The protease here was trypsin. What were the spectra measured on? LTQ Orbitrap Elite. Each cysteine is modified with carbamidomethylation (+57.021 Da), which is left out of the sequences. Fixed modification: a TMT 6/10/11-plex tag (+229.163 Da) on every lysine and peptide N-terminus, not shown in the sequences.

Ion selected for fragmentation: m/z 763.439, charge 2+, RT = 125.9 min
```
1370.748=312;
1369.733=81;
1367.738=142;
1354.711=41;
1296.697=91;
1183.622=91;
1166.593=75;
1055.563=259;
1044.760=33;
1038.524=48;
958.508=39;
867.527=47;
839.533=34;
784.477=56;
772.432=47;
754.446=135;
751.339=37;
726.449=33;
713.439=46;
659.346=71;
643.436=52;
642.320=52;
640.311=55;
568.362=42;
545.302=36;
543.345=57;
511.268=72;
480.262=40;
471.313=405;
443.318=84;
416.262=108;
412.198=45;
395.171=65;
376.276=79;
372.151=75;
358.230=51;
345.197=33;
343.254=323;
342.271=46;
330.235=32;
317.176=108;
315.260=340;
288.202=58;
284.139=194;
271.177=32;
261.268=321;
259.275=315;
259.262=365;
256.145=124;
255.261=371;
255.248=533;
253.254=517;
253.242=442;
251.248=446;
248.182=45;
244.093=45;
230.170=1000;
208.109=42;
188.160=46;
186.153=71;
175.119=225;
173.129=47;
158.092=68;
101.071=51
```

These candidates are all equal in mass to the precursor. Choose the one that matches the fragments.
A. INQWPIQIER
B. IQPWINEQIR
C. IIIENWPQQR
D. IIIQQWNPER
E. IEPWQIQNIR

(B)
Matching the b and y ions to the spectrum gives 4 for A, 14 for B, 3 for C, 3 for D and 4 for E.

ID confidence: firm
Identified fragments: 101.071 [imm(Q)]; 158.092 [y1-NH3]; 175.119 [y1]; 230.170 [intact tag]; 271.177 [y2-NH3]; 288.202 [y2]; 315.260 [a1]; 343.254 [b1]; 372.151 [NEQ internal]; 412.198 [QPW internal]; 416.262 [y3]; 443.318 [a2]; 471.313 [b2]; 511.268 [PWIN internal]; 545.302 [y4]; 568.362 [b3]; 640.311 [PWINE internal]; 642.320 [y5-NH3]; 659.346 [y5]; 726.449 [a4]; 754.446 [b4]; 772.432 [y6]; 839.533 [a5]; 867.527 [b5]; 958.508 [y7]; 1055.563 [y8]; 1166.593 [y9-NH3]; 1183.622 [y9]